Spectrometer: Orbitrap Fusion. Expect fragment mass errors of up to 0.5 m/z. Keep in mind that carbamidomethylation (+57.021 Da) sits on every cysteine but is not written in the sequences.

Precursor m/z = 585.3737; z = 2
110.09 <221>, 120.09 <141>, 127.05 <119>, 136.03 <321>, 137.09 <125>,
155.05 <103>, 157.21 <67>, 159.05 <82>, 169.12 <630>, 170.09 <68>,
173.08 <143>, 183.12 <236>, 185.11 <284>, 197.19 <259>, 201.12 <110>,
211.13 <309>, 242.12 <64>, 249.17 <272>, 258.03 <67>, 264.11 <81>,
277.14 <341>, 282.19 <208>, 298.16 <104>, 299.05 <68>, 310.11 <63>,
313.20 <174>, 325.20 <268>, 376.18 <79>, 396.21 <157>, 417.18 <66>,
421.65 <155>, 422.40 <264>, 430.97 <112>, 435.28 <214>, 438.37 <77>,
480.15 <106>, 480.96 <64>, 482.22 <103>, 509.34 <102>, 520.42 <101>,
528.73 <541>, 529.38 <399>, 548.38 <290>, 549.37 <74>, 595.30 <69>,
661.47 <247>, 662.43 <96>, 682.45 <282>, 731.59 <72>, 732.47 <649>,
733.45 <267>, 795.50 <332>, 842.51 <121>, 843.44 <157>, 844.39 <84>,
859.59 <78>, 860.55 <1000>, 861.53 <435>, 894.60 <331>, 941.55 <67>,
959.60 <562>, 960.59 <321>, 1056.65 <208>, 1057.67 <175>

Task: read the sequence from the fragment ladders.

Given a precursor m/z of 585.3737 and a charge of 2+, the neutral mass equals 1168.733 Da.

y fragments, read from the C-terminus, starting with one water and one proton (19.018):
y? 185.11: +166.09 = a gap (residues unknown)
y? 298.16: +113.05 = L/I
y? 435.28: +137.12 = H
y? 548.38: +113.10 = L/I
y? 661.47: +113.09 = L/I
y? 732.47: +71.00 = A
y? 860.55: +128.08 = K/Q
y? 959.60: +99.05 = V
y? 1056.65: +97.05 = P
Remainder from the last y ion to MH+: 113.09 = L/I

Here is the b series, read from the N-terminus and starting from a proton (1.007):
b2 211.13: +210.12 = a gap, perhaps L/I + P
b3 310.11: +98.98 = V
b4 438.37: +128.26 = K/Q
b5 509.34: +70.97 = A

Combined: LPV(K/Q)ALLHL<gap 166.09>. These steps give only the mass of each gap. L is written for L/I.

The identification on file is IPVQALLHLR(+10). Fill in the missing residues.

- R(+10): calculated 166.109, observed 166.09
Peptide mass: 1168.732 Da (calculated).

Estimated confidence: very strong
Identified fragments:
185.11 → y1 +R(+10)
298.16 → y2 +L
435.28 → y3 +H
548.38 → y4 +L
661.47 → y5 +L
732.47 → y6 +A
860.55 → y7 +Q
430.97 → y7(2+)
959.60 → y8 +V
1056.65 → y9 +P
528.73 → y9(2+)
211.13 → b2 +IP
310.11 → b3 +V
438.37 → b4 +Q
509.34 → b5 +A
417.18 → y3-H2O
842.51 → y7-H2O
941.55 → y8-H2O
183.12 → a2
282.19 → a3
110.09 → H immonium
549.37 → y4 13C
662.43 → y5 13C
733.45 → y6 13C
861.53 → y7 13C
960.59 → y8 13C
1057.67 → y9 13C